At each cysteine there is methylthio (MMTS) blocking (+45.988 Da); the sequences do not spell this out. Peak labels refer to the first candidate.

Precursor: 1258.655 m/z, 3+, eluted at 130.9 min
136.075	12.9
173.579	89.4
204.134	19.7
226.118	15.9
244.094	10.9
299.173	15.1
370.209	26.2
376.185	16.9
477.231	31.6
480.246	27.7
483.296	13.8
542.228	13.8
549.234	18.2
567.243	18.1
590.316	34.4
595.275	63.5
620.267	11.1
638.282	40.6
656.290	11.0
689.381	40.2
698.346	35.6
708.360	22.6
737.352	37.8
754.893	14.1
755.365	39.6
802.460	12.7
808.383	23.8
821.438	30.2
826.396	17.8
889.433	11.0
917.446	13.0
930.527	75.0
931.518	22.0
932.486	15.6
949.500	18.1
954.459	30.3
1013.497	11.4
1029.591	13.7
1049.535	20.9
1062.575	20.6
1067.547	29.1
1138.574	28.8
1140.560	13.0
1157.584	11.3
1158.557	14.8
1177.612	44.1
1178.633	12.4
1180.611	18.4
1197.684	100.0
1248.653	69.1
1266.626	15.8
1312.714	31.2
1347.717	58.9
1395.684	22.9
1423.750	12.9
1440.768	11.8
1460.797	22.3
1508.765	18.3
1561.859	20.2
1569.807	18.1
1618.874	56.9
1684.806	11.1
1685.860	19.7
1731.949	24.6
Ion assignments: 1248.653 (y11) | 595.275 (y5) | 1347.717 (y12) | 1618.874 (y15) | 1177.612 (y10) | 638.282 (b6-18) | 755.365 (b7) | 737.352 (b7-18) | 954.459 (b9) | 821.438 (y7) | 1067.547 (b10) | 1138.574 (b11) | 480.246 (y4) | 1731.949 (y16) | 808.383 (b8-18) | 1395.684 (b13) | 708.360 (y6) | 1460.797 (y13) | 1049.535 (b10-18) | 1062.575 (y9) | 1561.859 (y14) | 204.134 (y2) | 1508.765 (b14) | 949.500 (y8) | 567.243 (b5-18) | 826.396 (b8) | 226.118 (int. PQ) | 1266.626 (b12) | 932.486 (y8-17) | 136.075 (imm Y) | 656.290 (b6)
Proposed peptide: EPQTEAVAQLAQELYNSGLLGTLVADLQLIDFEGK (prob. 99%)
Cleavages seen: 23 of 34 | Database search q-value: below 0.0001 | Species: Mus musculus
Further peaks fit a co-eluting peptide: ALNALCNGLIEELNQALETFEQDPAVGAIVLTGGDK (3+, m/z 1258.30): 299.173 (b3) | 370.209 (b4) | 376.185 (y4) | 477.231 (y5) | 483.296 (b5) | 590.316 (y6) | 689.381 (y7) | 930.527 (y10) | 1029.591 (y11) | 1197.684 (y13) | 1312.714 (y14) | 1440.768 (y15) | 1569.807 (y16)

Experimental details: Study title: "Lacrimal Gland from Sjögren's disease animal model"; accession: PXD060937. Origin (species): Mus musculus. The sample: material: lacrimal gland; strain: NOR/LtJ (NOD-derived); health: Sjögren's disease model (dry eye); time: 38 weeks of age; extract: urea lysate, S-Trap tryptic digest. The enzyme used for digestion was trypsin. Tandem mass spectra were obtained on Orbitrap Fusion ETD by means of HCD fragmentation.